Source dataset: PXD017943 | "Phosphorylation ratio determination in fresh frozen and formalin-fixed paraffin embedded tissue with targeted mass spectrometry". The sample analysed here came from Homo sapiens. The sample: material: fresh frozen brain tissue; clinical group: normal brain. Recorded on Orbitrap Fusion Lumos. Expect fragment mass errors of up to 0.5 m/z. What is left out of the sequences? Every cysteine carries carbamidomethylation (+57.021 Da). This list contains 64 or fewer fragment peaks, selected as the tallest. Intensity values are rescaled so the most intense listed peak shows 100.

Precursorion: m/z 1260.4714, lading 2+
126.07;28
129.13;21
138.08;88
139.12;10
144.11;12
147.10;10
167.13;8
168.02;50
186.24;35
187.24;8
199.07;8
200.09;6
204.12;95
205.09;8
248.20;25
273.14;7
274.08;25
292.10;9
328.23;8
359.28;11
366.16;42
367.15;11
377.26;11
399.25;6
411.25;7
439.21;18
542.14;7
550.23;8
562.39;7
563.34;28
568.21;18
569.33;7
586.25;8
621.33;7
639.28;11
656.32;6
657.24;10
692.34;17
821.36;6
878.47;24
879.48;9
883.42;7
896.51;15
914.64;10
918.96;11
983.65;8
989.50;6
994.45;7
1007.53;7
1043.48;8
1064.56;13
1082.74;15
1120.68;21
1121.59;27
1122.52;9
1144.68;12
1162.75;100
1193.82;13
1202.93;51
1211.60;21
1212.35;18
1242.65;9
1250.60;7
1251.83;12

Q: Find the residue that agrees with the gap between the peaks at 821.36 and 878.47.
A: Here the gap is 57.11, a match for glycine (G) with its residue mass of 57.02.

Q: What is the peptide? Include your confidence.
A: EES[+79.9663]EEAKEEEEGGEGEEGEETK
Chance of being right: 99%

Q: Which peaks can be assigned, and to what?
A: [(129.13, "y1-H2O"), (147.10, "y1"), (248.20, "y2"), (328.23, "b3-H3PO4"), (359.28, "y3-H2O"), (377.26, "y3"), (563.34, "y5"), (586.25, "b5-H3PO4"), (656.32, "a5"), (657.24, "b6-H3PO4"), (692.34, "y6"), (821.36, "y7"), (878.47, "y8"), (879.48, "y8+i"), (883.42, "b7"), (918.96, "y17^2"), (983.65, "y18^2"), (989.50, "y9-H2O"), (994.45, "b8-H2O"), (1007.53, "y9"), (1043.48, "b9-H3PO4"), (1064.56, "y10"), (1082.74, "y20-H3PO4^2"), (1121.59, "y11"), (1122.52, "y11+i"), (1211.60, "precursor-H3PO4^2"), (1250.60, "y12"), (1251.83, "precursor-H2O^2")]

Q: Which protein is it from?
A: Neurofilament light polypeptide (NEFL, P07196), residues 500 to 521.

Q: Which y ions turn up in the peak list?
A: y1, y2, y3, y5, y6, y7, y8, y9, y10, y11, y12, y17 and y18.